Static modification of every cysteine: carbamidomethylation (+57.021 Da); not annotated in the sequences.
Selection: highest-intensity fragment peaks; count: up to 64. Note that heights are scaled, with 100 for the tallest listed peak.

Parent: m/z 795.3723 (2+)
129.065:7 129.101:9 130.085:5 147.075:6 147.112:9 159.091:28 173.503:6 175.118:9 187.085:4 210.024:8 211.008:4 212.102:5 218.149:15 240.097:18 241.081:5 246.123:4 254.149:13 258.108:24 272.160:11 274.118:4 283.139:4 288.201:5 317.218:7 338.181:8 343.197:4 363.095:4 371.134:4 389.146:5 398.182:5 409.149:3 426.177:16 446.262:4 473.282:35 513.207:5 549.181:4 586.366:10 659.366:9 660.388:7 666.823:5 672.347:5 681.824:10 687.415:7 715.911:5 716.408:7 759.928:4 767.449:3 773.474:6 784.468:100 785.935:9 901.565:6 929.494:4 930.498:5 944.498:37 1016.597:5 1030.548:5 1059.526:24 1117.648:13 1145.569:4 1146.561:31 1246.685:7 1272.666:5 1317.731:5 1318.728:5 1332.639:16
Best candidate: EQWSN(deam)CPTIGQIR
Reliability: 0.99
Modified residues: deamidation on N5
Calculated mass: 1588.7304 Da
Share of listed intensity explained: 63%
Backbone bonds with an ion: 10 of 12
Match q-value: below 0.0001
Protein: Cathepsin B (Ctsb, P10605)
Taxon: Mus musculus
Neutral mass: 1588.730 Da
Order taken from the database: E1-Q2, G10-Q11
Ions assigned:
129.065 7 ?
129.101 9 ?
130.085 5 ?
147.075 6 ?
147.112 9 ?
159.091 28 immonium W
173.503 6 ?
175.118 9 y1
187.085 4 ?
210.024 8 ?
211.008 4 ?
212.102 5 ?
218.149 15 ?
240.097 18 b2-H2O
241.081 5 b2-NH3
246.123 4 internal WS-CO
254.149 13 internal TIG-H2O
258.108 24 b2
272.160 11 internal TIG
274.118 4 internal WS
283.139 4 ?
288.201 5 y2
317.218 7 ?
338.181 8 ?
343.197 4 ?
363.095 4 internal SN(deam)C
371.134 4 internal WSN(deam)-H2O
389.146 5 internal WSN(deam)
398.182 5 ?
409.149 3 ?
426.177 16 b3-H2O
446.262 4 ?
473.282 35 y4
513.207 5 b4-H2O
549.181 4 ?
586.366 10 y5
659.366 9 ?
660.388 7 ?
666.823 5 y11++
672.347 5 ?
681.824 10 ?
687.415 7 y6
715.911 5 ?
716.408 7 ?
759.928 4 ?
767.449 3 ?
773.474 6 ?
784.468 100 y7
785.935 9 ?
901.565 6 ?
929.494 4 ?
930.498 5 ?
944.498 37 y8
1016.597 5 ?
1030.548 5 ?
1059.526 24 y9
1117.648 13 ?
1145.569 4 ?
1146.561 31 y10
1246.685 7 ?
1272.666 5 ?
1317.731 5 ?
1318.728 5 ?
1332.639 16 y11

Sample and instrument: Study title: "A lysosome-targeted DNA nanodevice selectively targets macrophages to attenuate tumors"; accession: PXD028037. Sample: Mus musculus. The protease used was trypsin. Instrument: Orbitrap Fusion Lumos, HCD.